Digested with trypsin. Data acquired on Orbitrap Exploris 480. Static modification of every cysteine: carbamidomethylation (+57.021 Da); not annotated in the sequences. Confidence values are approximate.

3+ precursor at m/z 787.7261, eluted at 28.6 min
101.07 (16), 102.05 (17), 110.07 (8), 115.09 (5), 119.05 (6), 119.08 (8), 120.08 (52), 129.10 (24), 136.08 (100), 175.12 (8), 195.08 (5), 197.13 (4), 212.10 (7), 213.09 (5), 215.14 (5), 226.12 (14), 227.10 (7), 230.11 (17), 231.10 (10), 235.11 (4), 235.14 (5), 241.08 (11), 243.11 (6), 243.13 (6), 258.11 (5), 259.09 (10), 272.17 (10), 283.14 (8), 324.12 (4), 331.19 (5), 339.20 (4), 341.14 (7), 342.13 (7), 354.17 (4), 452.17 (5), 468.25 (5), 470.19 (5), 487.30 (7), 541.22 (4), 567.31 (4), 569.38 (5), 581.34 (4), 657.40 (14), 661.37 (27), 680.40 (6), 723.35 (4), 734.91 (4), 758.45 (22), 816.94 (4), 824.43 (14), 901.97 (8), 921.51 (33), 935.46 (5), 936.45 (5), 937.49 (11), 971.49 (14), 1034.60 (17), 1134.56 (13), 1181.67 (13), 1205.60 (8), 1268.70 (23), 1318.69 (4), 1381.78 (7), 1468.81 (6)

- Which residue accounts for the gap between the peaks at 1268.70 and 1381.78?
  The gap amounts to 113.08; the matching residue is leucine or isoleucine (L/I) at residue mass 113.08.

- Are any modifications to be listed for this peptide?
  The answer is no.

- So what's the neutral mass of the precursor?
  2360.156 Da = 3 × (m/z − 1.00728).

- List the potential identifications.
  EETQAGNYSLSFLYTGLSKPR
Reliability: 0.99

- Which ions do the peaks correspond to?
  175.12 is y1, 272.17 is y2, 487.30 is y4, 657.40 is y6, 758.45 is y7, 921.51 is y8, 1034.60 is y9, 1181.67 is y10, 1268.70 is y11, 1381.78 is y12, 1468.81 is y13, 734.91 is y13^2, 901.97 is y16^2, 937.49 is y17^2, 259.09 is b2, 241.08 is b2-18, 342.13 is b3-18, 470.19 is b4-18, 541.22 is b5-18, 102.05 is a1, 231.10 is a2, 212.10 is internal-TQ-18, 230.11 is internal-TQ, 235.11 is internal-SF, 243.11 is internal-AGN, 101.07 is immonium Q, 120.08 is immonium F, 136.08 is immonium Y

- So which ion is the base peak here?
  What appears at m/z 136.08 is immonium Y, namely the immonium ion of tyrosine.

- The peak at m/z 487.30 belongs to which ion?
  The signal at m/z 487.30 corresponds to y4, namely the last 4 residues (SKPR), charge 1+.